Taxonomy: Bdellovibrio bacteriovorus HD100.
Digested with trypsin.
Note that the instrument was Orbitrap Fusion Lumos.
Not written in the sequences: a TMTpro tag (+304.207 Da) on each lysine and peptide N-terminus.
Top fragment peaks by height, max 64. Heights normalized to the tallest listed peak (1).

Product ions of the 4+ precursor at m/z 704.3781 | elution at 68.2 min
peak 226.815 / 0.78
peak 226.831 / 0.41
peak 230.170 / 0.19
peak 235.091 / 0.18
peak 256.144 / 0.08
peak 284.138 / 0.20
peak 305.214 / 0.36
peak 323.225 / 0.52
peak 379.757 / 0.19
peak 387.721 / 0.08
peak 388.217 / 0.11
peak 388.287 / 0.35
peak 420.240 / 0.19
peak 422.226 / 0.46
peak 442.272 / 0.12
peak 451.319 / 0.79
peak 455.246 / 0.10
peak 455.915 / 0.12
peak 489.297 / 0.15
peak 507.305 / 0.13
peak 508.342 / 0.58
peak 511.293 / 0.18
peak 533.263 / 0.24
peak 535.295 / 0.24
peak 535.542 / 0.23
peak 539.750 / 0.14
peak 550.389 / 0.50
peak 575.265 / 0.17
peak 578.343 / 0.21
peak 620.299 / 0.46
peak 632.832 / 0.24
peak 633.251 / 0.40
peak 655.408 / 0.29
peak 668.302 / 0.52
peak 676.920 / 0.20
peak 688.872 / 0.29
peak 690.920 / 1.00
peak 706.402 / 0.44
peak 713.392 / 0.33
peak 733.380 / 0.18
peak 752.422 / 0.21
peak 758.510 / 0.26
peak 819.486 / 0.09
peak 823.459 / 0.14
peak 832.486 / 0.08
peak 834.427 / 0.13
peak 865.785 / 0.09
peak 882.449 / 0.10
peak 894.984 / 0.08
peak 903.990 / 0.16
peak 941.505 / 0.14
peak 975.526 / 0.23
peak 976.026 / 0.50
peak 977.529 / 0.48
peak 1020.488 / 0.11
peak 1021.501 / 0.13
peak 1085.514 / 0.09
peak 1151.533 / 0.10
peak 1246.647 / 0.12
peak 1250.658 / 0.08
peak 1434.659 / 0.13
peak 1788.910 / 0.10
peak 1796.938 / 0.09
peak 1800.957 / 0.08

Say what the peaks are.
cleaved tag: 305.214
b_2-H2O+: 489.297
b_2+: 507.305
y_5+: 533.263
b_3+: 578.343
y_6+: 620.299
b_7++: 690.920
b_4+: 706.402
y_7+: 733.380
b_5+: 819.486
b_9++: 832.486
y_8+: 834.427
y_10+: 1020.488
y_10+ isotope: 1021.501
y_11+: 1151.533
y_13+: 1434.659

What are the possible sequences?
TTAQIEKPWMADTISPSSSR
Match confidence: confident, 99%

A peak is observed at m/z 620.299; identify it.
That's y_6+ at m/z 620.299, in other words the last 6 residues (SPSSSR), charge 1+.